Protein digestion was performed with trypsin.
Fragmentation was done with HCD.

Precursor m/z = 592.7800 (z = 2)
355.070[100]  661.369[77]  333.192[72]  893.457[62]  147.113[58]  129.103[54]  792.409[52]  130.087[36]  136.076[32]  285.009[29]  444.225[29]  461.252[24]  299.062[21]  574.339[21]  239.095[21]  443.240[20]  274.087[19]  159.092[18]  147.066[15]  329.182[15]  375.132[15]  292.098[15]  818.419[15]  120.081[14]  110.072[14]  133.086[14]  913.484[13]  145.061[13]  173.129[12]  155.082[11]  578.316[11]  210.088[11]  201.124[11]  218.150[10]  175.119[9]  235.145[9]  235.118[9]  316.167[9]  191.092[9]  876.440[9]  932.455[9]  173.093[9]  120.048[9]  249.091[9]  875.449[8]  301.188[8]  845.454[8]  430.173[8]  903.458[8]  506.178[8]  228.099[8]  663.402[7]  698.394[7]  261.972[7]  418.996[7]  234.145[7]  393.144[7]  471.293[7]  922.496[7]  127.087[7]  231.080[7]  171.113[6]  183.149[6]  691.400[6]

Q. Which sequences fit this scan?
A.
- GSM(+15.99)TMSIQWK - highly likely

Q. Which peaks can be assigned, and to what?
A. {"129.103": "y1-H2O", "130.087": "y1-NH3", "145.061": "b2", "147.113": "y1", "159.092": "imm. W", "173.129": "int(SI-CO)", "201.124": "int(SI)", "228.099": "b3-CH4SO", "231.080": "int(M(+15.99)T-H2O)", "249.091": "int(M(+15.99)T)", "274.087": "b3-H2O", "292.098": "b3", "316.167": "y2-NH3", "329.182": "int(SIQ)", "333.192": "y2", "375.132": "b4-H2O", "393.144": "b4", "443.240": "y3-H2O", "444.225": "y3-NH3", "461.252": "y3", "506.178": "b5-H2O", "574.339": "y4", "661.369": "y5", "792.409": "y6", "875.449": "y7-H2O", "893.457": "y7"}

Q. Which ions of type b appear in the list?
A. b2, b3 and b4.

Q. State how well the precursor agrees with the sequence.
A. The calculated m/z equals 592.7756; accordingly, the error equals +7.5 ppm.

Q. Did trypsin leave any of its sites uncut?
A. The peptide contains none.

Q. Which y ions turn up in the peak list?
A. y1, y2, y3, y4, y5, y6 and y7.